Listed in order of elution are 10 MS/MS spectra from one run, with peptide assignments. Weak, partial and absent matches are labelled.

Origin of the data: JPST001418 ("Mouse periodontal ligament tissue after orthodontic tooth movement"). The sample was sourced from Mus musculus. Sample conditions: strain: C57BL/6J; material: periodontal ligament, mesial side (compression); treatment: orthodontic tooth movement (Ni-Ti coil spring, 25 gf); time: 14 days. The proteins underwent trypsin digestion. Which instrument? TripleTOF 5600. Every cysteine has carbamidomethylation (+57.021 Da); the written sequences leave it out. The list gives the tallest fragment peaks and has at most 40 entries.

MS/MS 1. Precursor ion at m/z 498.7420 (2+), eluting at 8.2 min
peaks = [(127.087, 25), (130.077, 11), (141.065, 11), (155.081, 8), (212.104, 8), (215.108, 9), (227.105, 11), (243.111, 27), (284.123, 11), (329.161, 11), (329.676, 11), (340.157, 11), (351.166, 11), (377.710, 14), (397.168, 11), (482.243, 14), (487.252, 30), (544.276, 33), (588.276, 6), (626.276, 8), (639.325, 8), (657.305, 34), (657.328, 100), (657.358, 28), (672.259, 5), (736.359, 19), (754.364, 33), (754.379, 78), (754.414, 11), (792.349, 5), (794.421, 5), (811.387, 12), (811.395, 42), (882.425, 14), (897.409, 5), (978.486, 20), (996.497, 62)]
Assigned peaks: no ion series assigned
Assignment: not identified
Observed mass: 995.469 Da

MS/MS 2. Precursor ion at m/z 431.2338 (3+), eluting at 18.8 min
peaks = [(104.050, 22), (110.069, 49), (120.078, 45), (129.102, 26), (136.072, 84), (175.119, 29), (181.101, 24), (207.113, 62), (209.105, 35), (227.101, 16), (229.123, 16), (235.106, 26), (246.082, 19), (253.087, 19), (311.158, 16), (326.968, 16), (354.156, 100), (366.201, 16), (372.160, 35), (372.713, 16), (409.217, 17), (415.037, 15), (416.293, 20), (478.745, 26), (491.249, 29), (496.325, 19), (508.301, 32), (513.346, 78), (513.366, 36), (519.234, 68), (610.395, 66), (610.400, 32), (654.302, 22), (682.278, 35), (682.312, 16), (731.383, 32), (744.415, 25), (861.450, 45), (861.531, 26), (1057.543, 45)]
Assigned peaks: imm. H = 110.069, imm. F = 120.078, imm. Y = 136.072, y1+ = 175.119, b2+ = 209.105, b3-H2O+ = 354.156, b3+ = 372.160, y3+ = 416.293, y4-NH3+ = 496.325, y4+ = 513.346, b4+ = 519.234, y5+ = 610.400
Assignment: HAYFYPPLKR [good]
PTMs: none
Elemental formula: C64H90N16O13
Bonds covered: 7 of 9
Taxon: Mus musculus
Observed mass: 1290.680 Da

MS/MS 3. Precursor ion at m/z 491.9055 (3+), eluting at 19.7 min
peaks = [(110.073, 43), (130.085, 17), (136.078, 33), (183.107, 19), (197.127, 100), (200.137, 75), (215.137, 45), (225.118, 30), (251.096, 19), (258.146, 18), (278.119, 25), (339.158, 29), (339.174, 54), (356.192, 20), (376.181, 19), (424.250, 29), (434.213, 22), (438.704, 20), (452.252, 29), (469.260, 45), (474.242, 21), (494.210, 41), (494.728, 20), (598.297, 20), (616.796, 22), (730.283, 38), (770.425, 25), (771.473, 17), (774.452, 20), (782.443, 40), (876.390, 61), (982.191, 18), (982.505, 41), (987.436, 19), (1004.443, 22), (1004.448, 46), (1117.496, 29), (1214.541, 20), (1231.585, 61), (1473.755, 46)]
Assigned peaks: imm. H = 110.073, y1-NH3+ = 130.085, imm. Y = 136.078, a2+ = 215.137, y2-NH3+ = 258.146, b3-H2O+ = 339.174, y7++ = 438.704, b4-H2O+ = 452.252, y4+ = 469.260, y8-NH3++ = 494.210, y5+ = 598.297, y7+ = 876.390, b8-H2O+ = 987.436, y8+ = 1004.443, y10-NH3+ = 1214.541, y10+ = 1231.585
Assignment: EINLQDYEGHQK [good]
PTMs: none
Elemental formula: C63H96N18O23
Bonds covered: 5 of 11
Observed mass: 1472.695 Da

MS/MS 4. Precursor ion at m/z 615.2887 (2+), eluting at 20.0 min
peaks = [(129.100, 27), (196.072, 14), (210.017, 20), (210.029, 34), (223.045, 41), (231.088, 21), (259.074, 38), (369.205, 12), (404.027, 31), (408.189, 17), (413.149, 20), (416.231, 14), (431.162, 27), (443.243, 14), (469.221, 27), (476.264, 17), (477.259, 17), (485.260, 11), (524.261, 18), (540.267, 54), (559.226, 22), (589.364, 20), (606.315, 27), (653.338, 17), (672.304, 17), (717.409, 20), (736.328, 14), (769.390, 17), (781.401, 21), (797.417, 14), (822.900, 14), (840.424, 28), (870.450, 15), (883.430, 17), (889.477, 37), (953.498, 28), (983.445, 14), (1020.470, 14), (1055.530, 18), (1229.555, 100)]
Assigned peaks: b2-H2O+ = 259.074, b4-H2O+ = 431.162, y3+ = 469.221, y4-CH4SO+ = 476.264, y4+ = 540.267, b5-H2O+ = 559.226, y5+ = 653.338, b6-H2O+ = 672.304, y6+ = 781.401, y8+ = 953.498, precursor+ = 1229.555
Assignment: EM(+15.99)ATQLAFM(+15.99)R [firm]
PTMs: oxidation on M2 and oxidation on M9
Elemental formula: C51H84N14O17S2
Bonds covered: 5 of 9
Taxon: Mus musculus
Observed mass: 1228.563 Da

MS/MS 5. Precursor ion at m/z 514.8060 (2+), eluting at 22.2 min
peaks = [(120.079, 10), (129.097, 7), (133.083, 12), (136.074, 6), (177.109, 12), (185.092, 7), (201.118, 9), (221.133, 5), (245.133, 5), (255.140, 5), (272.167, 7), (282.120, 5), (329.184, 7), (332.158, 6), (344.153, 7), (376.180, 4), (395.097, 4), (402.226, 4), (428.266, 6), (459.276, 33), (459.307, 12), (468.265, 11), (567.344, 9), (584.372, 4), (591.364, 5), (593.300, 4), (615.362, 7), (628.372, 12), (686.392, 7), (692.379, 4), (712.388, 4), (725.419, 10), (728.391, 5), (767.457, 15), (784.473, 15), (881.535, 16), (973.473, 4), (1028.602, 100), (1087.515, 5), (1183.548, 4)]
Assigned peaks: no ion series assigned
Assignment: unassigned
Observed mass: 1027.597 Da

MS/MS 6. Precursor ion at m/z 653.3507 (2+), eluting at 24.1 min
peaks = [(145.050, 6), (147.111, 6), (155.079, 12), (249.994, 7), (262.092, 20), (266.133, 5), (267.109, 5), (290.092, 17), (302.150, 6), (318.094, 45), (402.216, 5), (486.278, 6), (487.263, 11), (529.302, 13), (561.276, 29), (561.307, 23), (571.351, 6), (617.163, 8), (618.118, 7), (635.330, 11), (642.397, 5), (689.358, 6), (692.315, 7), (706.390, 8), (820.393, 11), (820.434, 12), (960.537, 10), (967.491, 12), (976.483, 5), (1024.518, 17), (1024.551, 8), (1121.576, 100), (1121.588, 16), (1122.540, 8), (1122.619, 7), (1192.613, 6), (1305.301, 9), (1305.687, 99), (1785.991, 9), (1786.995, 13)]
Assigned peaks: y1+ = 147.111, b5+ = 486.278, y10++ = 561.276, y5-CH4SO+ = 571.351, y6-NH3+ = 689.358, y6+ = 706.390, y7+ = 820.434, y8+ = 967.491, y9+ = 1024.518, y10+ = 1121.576, y11+ = 1192.613
Assignment: LAPGFNAEM(+15.99)IVK [firm]
PTMs: oxidation on M9
Elemental formula: C59H96N14O17S
Bonds covered: 7 of 11
Taxon: Mus musculus
Observed mass: 1304.687 Da

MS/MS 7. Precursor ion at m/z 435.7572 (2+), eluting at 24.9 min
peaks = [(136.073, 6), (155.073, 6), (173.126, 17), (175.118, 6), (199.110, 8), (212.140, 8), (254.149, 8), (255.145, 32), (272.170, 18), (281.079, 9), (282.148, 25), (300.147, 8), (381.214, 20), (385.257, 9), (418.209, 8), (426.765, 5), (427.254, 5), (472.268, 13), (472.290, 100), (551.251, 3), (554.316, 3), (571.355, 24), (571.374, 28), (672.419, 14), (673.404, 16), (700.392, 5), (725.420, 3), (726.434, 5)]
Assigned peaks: y1+ = 175.118, y2-NH3+ = 255.145, y2+ = 272.170, b4-H2O+ = 381.214, y3+ = 385.257, y4+ = 472.290, y6+ = 700.392
Assignment: AVVESLPR [good]
PTMs: none
Elemental formula: C38H67N11O12
Bonds covered: 5 of 7
Taxon: Mus musculus
Observed mass: 869.500 Da

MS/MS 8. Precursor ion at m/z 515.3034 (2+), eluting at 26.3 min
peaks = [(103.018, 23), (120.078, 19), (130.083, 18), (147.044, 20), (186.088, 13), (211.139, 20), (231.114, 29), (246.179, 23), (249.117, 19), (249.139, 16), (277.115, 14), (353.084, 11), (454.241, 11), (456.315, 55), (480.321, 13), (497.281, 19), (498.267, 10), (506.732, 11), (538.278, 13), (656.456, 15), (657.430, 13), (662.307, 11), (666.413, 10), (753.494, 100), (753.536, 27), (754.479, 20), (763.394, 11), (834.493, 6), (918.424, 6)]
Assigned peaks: imm. F = 120.078, y2+ = 246.179, b2+ = 277.115, y4+ = 456.315, y7+ = 753.494
Assignment: EFPTVPLVK [good]
PTMs: none
Elemental formula: C50H80N10O13
Bonds covered: 3 of 8
Taxon: Mus musculus
Observed mass: 1028.592 Da

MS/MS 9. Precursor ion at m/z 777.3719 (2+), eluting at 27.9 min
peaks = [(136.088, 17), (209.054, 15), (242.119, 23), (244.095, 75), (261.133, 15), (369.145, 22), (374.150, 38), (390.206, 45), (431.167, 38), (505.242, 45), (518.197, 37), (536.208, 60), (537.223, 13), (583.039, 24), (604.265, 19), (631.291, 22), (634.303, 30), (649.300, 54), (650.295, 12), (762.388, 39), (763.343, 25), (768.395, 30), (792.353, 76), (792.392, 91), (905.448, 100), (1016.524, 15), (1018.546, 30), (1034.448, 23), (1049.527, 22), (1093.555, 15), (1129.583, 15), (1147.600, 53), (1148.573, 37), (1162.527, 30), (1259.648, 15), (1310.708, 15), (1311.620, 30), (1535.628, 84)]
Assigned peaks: y4+ = 505.242, b5-H2O+ = 631.291, b5+ = 649.300, b7+ = 905.448, b9+ = 1049.527
Assignment: (+42.01)-AKMEFQKGSSDQR [speculative]; SKDSSNSTLDLSGSR [speculative]
More than one sequence is compatible with the scan.
Observed mass: 1552.729 Da

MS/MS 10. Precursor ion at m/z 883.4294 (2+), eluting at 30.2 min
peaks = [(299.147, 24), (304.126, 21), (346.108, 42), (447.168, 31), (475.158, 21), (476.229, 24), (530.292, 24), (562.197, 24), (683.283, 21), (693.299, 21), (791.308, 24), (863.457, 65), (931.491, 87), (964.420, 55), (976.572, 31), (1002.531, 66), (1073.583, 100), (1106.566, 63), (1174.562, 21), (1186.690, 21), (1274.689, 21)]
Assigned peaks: b3+ = 346.108, b4-H2O+ = 475.158, b5-H2O+ = 562.197, b6+ = 693.299, y8+ = 931.491, b9+ = 964.420, y9+ = 1002.531, y10+ = 1073.583, b11+ = 1174.562
Assignment: (-17.03)-QM(+15.99)SFSLAAEPIQGPYK [good]
PTMs: cyclisation to pyroglutamate on the N-terminus and oxidation on M2
Elemental formula: C80H120N18O25S
Bonds covered: 6 of 15
Observed mass: 1764.844 Da